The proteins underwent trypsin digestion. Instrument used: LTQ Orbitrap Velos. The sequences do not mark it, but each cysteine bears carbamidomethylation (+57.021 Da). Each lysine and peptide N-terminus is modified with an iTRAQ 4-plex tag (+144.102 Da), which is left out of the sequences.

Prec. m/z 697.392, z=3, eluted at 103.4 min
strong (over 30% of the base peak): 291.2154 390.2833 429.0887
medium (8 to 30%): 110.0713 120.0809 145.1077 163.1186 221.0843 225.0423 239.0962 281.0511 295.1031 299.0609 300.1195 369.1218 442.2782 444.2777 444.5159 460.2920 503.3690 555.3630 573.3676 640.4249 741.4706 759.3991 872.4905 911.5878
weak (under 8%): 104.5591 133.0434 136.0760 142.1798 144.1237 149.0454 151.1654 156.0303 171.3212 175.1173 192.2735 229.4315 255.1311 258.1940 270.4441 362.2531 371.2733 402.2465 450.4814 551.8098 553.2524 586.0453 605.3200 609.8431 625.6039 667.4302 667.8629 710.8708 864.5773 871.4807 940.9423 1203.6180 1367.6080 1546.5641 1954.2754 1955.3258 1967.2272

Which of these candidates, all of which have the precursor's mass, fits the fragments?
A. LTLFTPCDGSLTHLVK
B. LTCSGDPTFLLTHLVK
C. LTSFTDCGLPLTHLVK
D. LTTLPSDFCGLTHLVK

Candidate D. Matched b and y fragment ions: 6 for A, 6 for B, 6 for C and 13 for D.

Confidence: 99%
Ions assigned:
110.0713 → immonium H
120.0809 → immonium F
133.0434 → immonium C(cam)
145.1077 → tag ion
258.1940 → b1
291.2154 → y1
300.1195 → int. PSD
390.2833 → y2
442.2782 → b3-H2O
460.2920 → b3
503.3690 → y3
555.3630 → b4-H2O
573.3676 → b4
609.8431 → y9(2+)
640.4249 → y4
710.8708 → y11(2+)
741.4706 → y5
759.3991 → y12(2+)
872.4905 → b7
911.5878 → y7